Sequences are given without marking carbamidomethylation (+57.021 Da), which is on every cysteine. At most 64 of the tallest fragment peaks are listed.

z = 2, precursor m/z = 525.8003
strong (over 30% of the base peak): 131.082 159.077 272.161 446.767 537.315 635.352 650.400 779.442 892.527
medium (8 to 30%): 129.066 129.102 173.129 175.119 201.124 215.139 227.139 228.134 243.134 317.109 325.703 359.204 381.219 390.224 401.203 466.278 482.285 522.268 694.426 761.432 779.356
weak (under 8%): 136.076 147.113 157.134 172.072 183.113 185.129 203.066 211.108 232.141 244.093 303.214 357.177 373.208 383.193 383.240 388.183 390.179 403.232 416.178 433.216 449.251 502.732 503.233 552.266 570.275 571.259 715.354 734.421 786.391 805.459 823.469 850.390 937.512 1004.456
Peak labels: 175.119 y1 +R, 303.214 y2 +K, 466.278 y3 +Y, 537.315 y4 +A, 650.400 y5 +L, 325.703 y5^2+, 779.442 y6 +E, 390.224 y6^2+, 892.527 y7 +L, 446.767 y7^2+, 482.285 y8^2+ +A, 159.077 b2 +SA, 272.161 b3 +L, 401.203 b4 +E, 449.251 y3-NH3, 761.432 y6-H2O, 381.219 y6-H2O^2+, 383.193 b4-H2O, 131.082 a2, 373.208 a4, 157.134 internal-AL-CO, 185.129 internal-AL, 215.139 internal-LE-CO, 243.134 internal-LE, 136.076 Imm-Y
Ranked matches:
  SALELAYKR [0.99]
PTMs: none | Chemical formula: C47H79N13O14 | Matched intensity: 65% | Cleavages seen: 8 of 8 | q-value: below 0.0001 | From protein: Histidinol dehydrogenase (hisD, A0AA86DYF8) | Measured neutral mass: 1049.586 Da | Order not fixed by the main ion series: none
Looks chimeric with: SDNVLYPSR (2+), giving 203.066 b2, 317.109 b3, 359.204 y3, 416.178 b4, 522.268 y4, 635.352 y5, 734.421 y6

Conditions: The study covers Sulfurospirillum multivorans and Sulfurospirillum cavolei NBRC 109482. Cells lysed by bead mill; crude extract run briefly into SDS gel, band excised, reduced, alkylated, trypsin digested, ZipTip desalted; nano-LC C18 90 min gradient, Orbitrap Fusion DDA with HCD. Conditions of this sample: material: cells; extract: crude extract, short SDS gel cleanup. Proteolysis was carried out with trypsin. The spectra come from Orbitrap Fusion, and fragmentation was by HCD.